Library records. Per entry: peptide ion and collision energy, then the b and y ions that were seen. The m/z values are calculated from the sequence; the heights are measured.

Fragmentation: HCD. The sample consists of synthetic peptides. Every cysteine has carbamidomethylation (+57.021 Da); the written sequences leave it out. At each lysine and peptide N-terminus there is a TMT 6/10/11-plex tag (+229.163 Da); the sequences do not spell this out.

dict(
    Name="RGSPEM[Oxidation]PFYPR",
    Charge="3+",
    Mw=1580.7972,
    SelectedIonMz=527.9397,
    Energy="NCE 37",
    mz=[175.119,193.639,222.150,265.666,272.172,314.192,340.182,378.714,386.271,435.235,452.231,500.758,530.325,574.292,582.303,655.824,679.356,756.420,903.456],
    intensity=[32,3,5,13,24,5,29,88,2,24,29,2,4,7,37,4,100,26,3],
    ion=["y1","b1++","b2++","b3++","y2","b4++","y5++","b5++","b1","y3","b6++","b7++","b3","b8++","y4","b9++","y5","b5","b6"]
)

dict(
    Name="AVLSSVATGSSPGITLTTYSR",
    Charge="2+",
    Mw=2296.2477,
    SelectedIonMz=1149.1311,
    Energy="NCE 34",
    mz=[175.119,262.151,301.207,400.276,425.214,513.360,526.262,600.392,627.310,687.424,740.394,786.492,841.441,857.529,954.525,958.577,1015.599,1102.631,1108.600,1189.663,1195.632,1282.664,1339.685,1440.733,1511.770,1784.902],
    intensity=[18,3,75,100,8,69,9,50,12,51,9,48,15,46,5,24,8,12,21,17,11,7,15,14,24,5],
    ion=["y1","y2","b1","b2","y3","b3","y4","b4","y5","b5","y6","b6","y7","b7","y8","b8","b9","b10","y10","b11","y11","y12","y13","y14","y15","y18"]
)

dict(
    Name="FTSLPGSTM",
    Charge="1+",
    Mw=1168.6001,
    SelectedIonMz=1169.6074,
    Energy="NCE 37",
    mz=[150.058,251.106,377.239,478.286,492.212,565.318,678.402,775.455,832.477,919.509],
    intensity=[1,2,27,41,9,100,25,1,3,2],
    ion=["y1","y2","b1","b2","y5","b3","b4","b5","b6","b7"]
)

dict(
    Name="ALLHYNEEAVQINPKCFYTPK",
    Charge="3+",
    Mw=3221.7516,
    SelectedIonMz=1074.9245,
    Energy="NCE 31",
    mz=[301.207,376.276,414.291,473.328,527.375,574.376,600.317,635.835,664.434,685.369,737.440,749.399,749.928,805.941,806.950,827.498,862.962,863.492,884.508,927.521,977.055,1012.574,1044.539,1077.095,1090.117,1170.133,1198.638,1199.626,1243.667,1270.663,1280.170,1348.699,1369.731,1375.722,1405.241,1461.783,1497.790,1498.849,1612.892,1724.917],
    intensity=[18,24,25,55,46,16,15,38,38,20,13,41,100,13,48,23,11,26,18,22,12,16,29,15,27,11,32,17,14,18,32,33,31,21,14,14,39,50,26,18],
    ion=["b1","y1","b2","y2","b3","y3","b8++","b9++","b4","b10++","y4","b11++","y8++","b12++","y9++","b5","b13++","y10++","y5","y11++","y12++","y13++","y6","y14++","b15++","b16++","y16++","b8","b17++","b9","y17++","y18++","b10","b19++","y19++","y20++","b11","y8","y9","b13"]
)

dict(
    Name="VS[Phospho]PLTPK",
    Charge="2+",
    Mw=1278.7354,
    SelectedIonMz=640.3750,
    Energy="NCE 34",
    mz=[329.239,376.276,473.328,496.237,574.376,687.460,706.374,784.513],
    intensity=[29,13,100,19,21,4,3,57],
    ion=["b1","y1","y2","b2","y3","y4","b4","y5"]
)

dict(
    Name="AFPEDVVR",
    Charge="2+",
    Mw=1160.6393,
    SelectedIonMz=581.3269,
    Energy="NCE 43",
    mz=[175.119,274.187,301.207,357.693,373.256,448.276,488.283,545.328,617.325,674.371,714.378,789.398,861.446,888.466],
    intensity=[100,11,67,2,69,53,13,1,1,6,12,46,6,5],
    ion=["y1","y2","b1","y6++","y3","b2","y4","b3","y5","b4","y6","b5","y7","b6"]
)

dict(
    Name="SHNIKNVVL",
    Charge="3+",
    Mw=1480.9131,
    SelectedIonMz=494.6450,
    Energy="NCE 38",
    mz=[132.102,227.634,231.170,284.656,317.202,341.198,454.261,519.827,568.304,576.848,626.382,681.388,801.540],
    intensity=[4,17,8,100,6,22,42,23,21,45,10,3,5],
    ion=["y1","b2++","y2","b3++","b1","b4++","b2","b5++","b3","b6++","b7++","b4","y5"]
)

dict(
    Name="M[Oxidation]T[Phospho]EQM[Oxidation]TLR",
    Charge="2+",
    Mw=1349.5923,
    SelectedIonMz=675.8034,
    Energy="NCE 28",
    mz=[175.119,288.203,377.206,389.251,536.286,558.220,664.345,687.262,793.387,815.321,962.356,1063.404,1176.488],
    intensity=[67,21,25,23,14,44,33,15,100,12,8,6,7],
    ion=["y1","y2","b1","y3","y4","b2","y5","b3","y6","b4","b5","b6","b7"]
)

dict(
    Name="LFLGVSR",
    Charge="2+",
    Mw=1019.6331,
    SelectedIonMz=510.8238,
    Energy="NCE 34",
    mz=[175.119,262.151,343.254,361.219,418.241,490.323,531.325,603.407,660.428,678.393,759.497,846.529],
    intensity=[100,8,55,2,16,40,20,19,56,41,42,23],
    ion=["y1","y2","b1","y3","y4","b2","y5","b3","b4","y6","b5","b6"]
)

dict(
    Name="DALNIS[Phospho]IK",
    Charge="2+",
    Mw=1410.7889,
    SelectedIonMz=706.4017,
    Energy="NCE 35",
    mz=[345.197,376.276,416.234,489.360,529.318,643.361,656.358,756.445],
    intensity=[62,100,50,38,35,54,4,17],
    ion=["b1","y1","b2","y2","b3","b4","y3","b5"]
)

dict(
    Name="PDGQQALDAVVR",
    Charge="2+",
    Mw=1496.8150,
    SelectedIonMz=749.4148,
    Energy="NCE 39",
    mz=[175.119,274.187,373.256,442.250,444.293,499.271,559.320,627.330,672.404,743.441,755.389,826.426,871.500,939.510,999.558,1054.537,1056.580,1125.574,1171.607,1224.642],
    intensity=[58,9,5,48,100,12,7,26,3,7,31,26,3,7,2,32,44,13,6,3],
    ion=["y1","y2","y3","b2","y4","b3","y5","b4","y6","y7","b5","b6","y8","b7","y9","b8","y10","b9","y11","b10"]
)

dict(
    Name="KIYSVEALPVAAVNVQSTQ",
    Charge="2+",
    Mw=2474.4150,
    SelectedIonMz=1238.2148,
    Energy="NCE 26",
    mz=[335.156,463.215,562.283,587.428,676.326,775.394,779.984,815.503,851.021,863.576,900.555,917.469,957.577,1007.111,1049.676,1071.140,1113.590,1165.180,1178.719,1249.756,1362.840,1558.961,1629.998,1800.104],
    intensity=[8,34,9,7,22,12,19,31,62,6,40,17,55,84,13,54,53,20,10,22,100,13,10,7],
    ion=["y3","y4","y5","b1","y6","y7","b10++","b11++","b12++","b3","b13++","y9","b14++","b15++","b5","b16++","y11","b18++","b6","b7","b8","b10","b11","b13"]
)

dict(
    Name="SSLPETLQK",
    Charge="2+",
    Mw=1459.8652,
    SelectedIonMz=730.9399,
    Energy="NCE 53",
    mz=[317.202,404.234,504.334,517.318,614.371,617.418,743.414],
    intensity=[100,92,5,19,1,2,4],
    ion=["b1","b2","y2","b3","b4","y3","b5"]
)